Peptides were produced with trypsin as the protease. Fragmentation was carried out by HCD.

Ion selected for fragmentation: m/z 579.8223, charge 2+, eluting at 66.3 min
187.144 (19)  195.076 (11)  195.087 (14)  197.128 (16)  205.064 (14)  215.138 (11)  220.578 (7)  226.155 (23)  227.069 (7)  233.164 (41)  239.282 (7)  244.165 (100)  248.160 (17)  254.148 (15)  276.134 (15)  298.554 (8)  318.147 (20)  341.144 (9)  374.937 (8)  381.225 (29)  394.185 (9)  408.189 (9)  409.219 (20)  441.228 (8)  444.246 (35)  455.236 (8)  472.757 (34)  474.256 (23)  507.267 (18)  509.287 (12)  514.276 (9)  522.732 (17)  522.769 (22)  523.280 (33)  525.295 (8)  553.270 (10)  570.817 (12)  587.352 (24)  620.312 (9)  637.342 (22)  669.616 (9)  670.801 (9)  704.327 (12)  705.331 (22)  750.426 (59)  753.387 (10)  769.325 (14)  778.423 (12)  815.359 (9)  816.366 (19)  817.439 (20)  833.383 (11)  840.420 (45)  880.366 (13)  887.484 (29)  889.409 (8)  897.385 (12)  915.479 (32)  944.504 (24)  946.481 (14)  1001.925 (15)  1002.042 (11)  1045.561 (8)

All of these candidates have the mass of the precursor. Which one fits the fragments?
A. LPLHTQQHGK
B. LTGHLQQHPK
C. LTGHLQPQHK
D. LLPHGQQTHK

Best fit: B
Counting the matched b and y ions gives 2 for A, 15 for B, 11 for C and 2 for D.

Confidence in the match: 0.99
Fragment ions:
244.165 y2
381.225 y3
509.287 y4
637.342 y5
750.426 y6
887.484 y7
444.246 y7^2
944.504 y8
472.757 y8^2
1045.561 y9
523.280 y9^2
215.138 b2
409.219 b4
778.423 b7
915.479 b8
226.155 y2-H2O
620.312 y5-NH3
514.276 y9-H2O^2
197.128 b2-H2O
254.148 b3-H2O
187.144 a2
570.817 p-H2O^2
195.087 int. GH
394.185 int. QQH
507.267 int. HLQQ